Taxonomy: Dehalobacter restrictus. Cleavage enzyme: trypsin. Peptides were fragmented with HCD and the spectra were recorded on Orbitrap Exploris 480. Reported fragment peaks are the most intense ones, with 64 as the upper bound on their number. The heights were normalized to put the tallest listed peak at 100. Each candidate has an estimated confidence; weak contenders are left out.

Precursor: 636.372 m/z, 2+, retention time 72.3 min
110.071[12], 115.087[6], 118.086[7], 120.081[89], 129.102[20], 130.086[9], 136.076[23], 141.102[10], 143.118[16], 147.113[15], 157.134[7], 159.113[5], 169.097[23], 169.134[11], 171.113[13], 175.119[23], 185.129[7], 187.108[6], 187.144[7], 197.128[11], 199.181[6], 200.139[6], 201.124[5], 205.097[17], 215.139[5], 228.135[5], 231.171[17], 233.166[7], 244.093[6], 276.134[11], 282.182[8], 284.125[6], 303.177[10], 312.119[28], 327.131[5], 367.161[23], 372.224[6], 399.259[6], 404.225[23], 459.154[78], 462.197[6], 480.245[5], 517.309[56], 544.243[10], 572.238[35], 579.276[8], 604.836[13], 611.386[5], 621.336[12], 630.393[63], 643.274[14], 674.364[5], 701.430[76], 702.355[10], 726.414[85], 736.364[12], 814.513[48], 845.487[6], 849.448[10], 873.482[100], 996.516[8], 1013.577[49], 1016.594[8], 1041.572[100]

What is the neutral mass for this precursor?
Using (m/z − 1.00728) × 2, the mass is 1270.729 Da.

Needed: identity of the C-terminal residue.
V = valine.

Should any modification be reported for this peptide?
No modifications to list.

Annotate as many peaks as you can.
118.086: y1, 120.081: Imm-F, 231.171: y2, 282.182: internal-PAI, 399.259: y4, 611.386: b5, 726.414: b6, 845.487: a7, 873.482: b7, 1013.577: a9, 1041.572: b9

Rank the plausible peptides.
RLVIEDFPAIV
Chance of being right: 98%

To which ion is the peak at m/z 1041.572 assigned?
You are looking at b9 at m/z 1041.572, which corresponds to the first 9 residues (RLVIEDFPA), charge 1+.

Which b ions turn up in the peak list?
b5, b6, b7 and b9.

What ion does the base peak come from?
The m/z 873.482 peak is b7, meaning the first 7 residues (RLVIEDF), charge 1+.